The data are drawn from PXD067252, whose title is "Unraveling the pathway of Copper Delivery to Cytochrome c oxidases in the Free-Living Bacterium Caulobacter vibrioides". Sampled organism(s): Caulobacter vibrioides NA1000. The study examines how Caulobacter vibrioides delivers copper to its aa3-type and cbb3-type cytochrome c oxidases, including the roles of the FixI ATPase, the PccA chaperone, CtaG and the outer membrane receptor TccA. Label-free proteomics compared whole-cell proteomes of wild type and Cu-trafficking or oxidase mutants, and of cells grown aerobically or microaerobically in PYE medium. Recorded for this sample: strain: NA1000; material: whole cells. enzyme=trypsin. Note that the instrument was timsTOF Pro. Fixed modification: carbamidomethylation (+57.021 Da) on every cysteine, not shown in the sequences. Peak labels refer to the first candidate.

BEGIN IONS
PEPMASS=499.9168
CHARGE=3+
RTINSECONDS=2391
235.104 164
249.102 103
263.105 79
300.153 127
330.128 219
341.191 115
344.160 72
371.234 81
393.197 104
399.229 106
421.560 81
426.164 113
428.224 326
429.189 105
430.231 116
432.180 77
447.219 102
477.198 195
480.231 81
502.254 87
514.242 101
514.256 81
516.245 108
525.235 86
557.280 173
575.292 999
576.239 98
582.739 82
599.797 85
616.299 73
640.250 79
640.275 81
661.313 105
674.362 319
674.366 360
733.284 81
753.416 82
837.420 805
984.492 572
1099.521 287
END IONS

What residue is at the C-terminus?
K, that is, lysine.

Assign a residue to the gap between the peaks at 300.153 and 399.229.
Peak-to-peak difference 99.076; matches valine (V), residue mass 99.068.

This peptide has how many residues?
Number of residues: 13.

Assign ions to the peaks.
341.191 y3+, 428.224 y4+, 575.292 y5+, 674.362 y6+, 837.420 y7+, 984.492 y8+, 1099.521 y9+, 599.797 y10++, 300.153 b3+, 399.229 b4+, 514.256 b5+, 661.313 b6+, 557.280 y5-H2O+, 330.128 DVD internal, 426.164 DFY internal, 429.189 FSGH internal, 477.198 DVDF internal, 525.235 VDFY internal

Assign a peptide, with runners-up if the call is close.
#1 ALDVDFYVFSGHK (confidence 99%)

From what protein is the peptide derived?
Cysteine desulfurase (CCNA_01936, A0A0H3CAQ0), residues 216 to 228.

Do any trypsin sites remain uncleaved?
None were missed.